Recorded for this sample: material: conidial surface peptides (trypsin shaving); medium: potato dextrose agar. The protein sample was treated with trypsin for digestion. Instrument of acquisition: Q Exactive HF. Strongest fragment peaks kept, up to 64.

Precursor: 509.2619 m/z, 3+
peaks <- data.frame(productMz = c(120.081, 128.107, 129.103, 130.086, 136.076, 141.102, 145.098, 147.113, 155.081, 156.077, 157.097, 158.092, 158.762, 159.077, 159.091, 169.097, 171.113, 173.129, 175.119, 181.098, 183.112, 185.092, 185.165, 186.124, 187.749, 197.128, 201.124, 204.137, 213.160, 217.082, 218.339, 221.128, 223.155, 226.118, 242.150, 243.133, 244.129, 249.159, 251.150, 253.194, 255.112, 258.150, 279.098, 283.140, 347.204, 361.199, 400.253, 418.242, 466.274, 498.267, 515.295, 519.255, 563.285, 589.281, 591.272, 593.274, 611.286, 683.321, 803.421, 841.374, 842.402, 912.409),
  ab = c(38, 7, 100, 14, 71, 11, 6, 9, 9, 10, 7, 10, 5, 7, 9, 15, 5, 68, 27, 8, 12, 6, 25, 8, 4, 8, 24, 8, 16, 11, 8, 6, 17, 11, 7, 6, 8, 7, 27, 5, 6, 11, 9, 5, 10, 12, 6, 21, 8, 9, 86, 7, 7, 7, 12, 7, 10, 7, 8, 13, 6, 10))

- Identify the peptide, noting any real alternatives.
  KFTGEYDAVPATAR 99%

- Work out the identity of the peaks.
  Imm-F	120.081
Imm-Y	136.076
y1-NH3	158.092
y1	175.119
internal ATA-H2O	226.118
internal ATA	244.129
y5²⁺	258.150
y3	347.204
y4	418.242
y5-NH3	498.267
y5	515.295
b5	563.285
b7	841.374
b8	912.409

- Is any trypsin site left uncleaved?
  Cleavage was missed after K1, for a total of 1.

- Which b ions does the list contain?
  b5, b7 and b8.

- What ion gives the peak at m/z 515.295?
  The signal at m/z 515.295 is annotated y5: the last 5 residues (PATAR), charge 1+.